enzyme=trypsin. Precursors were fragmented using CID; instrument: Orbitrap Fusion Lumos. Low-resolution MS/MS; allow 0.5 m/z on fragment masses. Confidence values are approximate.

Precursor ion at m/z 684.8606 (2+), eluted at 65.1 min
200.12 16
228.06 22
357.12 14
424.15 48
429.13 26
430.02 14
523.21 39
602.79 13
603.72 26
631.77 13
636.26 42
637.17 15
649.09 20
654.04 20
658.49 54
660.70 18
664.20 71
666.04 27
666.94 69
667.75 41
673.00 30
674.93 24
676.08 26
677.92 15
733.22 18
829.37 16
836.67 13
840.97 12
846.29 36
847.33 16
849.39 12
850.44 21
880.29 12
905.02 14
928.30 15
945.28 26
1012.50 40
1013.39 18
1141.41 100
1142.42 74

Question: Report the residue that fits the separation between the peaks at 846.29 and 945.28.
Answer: Here the gap is 98.99, a match for valine (V) with its residue mass of 99.07.

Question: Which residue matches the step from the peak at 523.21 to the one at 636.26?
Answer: gap=113.05; residue=leucine or isoleucine (L/I); residue mass=113.08

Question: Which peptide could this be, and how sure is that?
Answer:
1. NIEYNVIVYNK - confident

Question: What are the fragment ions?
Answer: 200.12 [a2] | 228.06 [b2] | 357.12 [b3] | 424.15 [y3] | 523.21 [y4] | 636.26 [y5] | 637.17 [y5 isotope] | 676.08 [prec-H2O^2+] | 733.22 [b6] | 829.37 [b7-NH3] | 846.29 [b7] | 847.33 [b7 isotope] | 849.39 [y7] | 928.30 [b8-NH3] | 945.28 [b8] | 1012.50 [y8] | 1013.39 [y8 isotope] | 1141.41 [y9] | 1142.42 [y9 isotope]

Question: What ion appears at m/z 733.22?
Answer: It is b6 at m/z 733.22: the first 6 residues (NIEYNV), charge 1+.

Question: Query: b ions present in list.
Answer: b2, b3, b6, b7 and b8.

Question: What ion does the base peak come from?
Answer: m/z 1141.41 is identified as y9, representing the last 9 residues (EYNVIVYNK), charge 1+.